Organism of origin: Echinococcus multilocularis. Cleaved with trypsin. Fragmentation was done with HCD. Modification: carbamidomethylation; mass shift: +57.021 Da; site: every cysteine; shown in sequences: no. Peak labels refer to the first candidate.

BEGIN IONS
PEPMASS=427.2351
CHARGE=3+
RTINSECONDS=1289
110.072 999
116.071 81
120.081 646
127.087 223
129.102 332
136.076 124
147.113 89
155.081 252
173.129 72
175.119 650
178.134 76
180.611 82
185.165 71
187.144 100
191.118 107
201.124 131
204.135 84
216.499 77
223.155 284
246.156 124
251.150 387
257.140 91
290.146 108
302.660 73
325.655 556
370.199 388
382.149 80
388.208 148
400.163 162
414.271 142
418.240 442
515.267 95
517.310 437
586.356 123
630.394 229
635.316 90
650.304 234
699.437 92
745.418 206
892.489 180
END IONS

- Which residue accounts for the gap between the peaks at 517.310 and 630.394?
  The gap is 113.084, which matches leucine or isoleucine (L/I), residue mass 113.084.

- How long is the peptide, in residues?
  A total of 10 residues.

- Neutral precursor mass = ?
  1278.683 Da, from (m/z − 1.00728) × 3.

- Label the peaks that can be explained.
  y1 175.119
y2 290.146
y3 418.240
y4 517.310
y5 630.394
y6 745.418
y7 892.489
b2 251.150
b3 388.208
b5 650.304
b5++ 325.655
b3-H2O 370.199
a2 223.155
HFD internal 400.163
Imm-H 110.072
Imm-F 120.081

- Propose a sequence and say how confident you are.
  HLHFDIVKDR, 0.99

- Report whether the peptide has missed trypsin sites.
  1: after K8.

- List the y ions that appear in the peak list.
  y1, y2, y3, y4, y5, y6 and y7.

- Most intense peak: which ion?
  Assignment for m/z 110.072: Imm-H, i.e. the immonium ion of histidine.